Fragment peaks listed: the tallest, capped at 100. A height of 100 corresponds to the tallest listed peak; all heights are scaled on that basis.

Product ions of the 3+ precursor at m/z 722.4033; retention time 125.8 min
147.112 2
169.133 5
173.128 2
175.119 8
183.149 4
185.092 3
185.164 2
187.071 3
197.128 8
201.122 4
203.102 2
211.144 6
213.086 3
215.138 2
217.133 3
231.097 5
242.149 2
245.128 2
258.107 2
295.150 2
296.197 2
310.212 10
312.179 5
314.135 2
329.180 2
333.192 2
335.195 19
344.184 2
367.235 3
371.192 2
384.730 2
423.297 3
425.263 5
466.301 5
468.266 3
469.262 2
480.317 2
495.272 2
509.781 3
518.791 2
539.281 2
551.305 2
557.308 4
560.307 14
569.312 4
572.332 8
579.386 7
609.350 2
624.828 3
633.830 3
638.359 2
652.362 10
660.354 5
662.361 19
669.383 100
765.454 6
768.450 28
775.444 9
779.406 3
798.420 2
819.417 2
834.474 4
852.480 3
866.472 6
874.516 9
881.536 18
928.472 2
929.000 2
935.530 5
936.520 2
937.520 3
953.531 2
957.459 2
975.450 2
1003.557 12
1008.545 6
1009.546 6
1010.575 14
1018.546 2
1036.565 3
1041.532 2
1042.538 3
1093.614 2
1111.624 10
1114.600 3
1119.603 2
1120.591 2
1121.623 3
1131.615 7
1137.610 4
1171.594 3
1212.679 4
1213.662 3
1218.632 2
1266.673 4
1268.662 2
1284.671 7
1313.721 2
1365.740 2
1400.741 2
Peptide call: IPVIGVGESTTTEIVPFLHR 99%
Modifications: none; Monoisotopic mass: 2164.1892 Da; Cleavages seen: 17 of 19; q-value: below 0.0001; From protein: Tryptophan halogenase (B9G79_11820, A0A1Z3N9P8)
Assigned peaks: 175.119 is y1, 312.179 is y2, 425.263 is y3, 572.332 is y4, 669.383 is y5, 335.195 is y5²⁺, 768.450 is y6, 384.730 is y6²⁺, 881.536 is y7, 1010.575 is y8, 1111.624 is y9, 1212.679 is y10, 1313.721 is y11, 1400.741 is y12, 211.144 is b2, 310.212 is b3, 423.297 is b4, 480.317 is b5, 579.386 is b6, 765.454 is b8, 852.480 is b9, 953.531 is b10, 1284.671 is b13, 295.150 is y2-NH3, 652.362 is y5-NH3, 1093.614 is y9-H2O, 834.474 is b9-H2O, 935.530 is b10-H2O, 1036.565 is b11-H2O, 1137.610 is b12-H2O, 183.149 is a2, 169.133 is internal PV-CO, 185.092 is internal TT-H2O, 187.071 is internal GE, 197.128 is internal PV, 203.102 is internal TT, 213.086 is internal TE-H2O, 217.133 is internal PF-CO, 231.097 is internal TE, 245.128 is internal PF, 344.184 is internal TEI, 367.235 is internal PVIG, 466.301 is internal PVIGV, 495.272 is internal PFLH

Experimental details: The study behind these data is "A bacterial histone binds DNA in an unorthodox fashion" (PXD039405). Conditions of this sample: organism: Bdellovibrio bacteriovorus; material: cells; extract: whole cell extract; method: Q Exactive, HCD, 120 min gradient. Cleavage enzyme: trypsin. MS/MS fragmentation: HCD.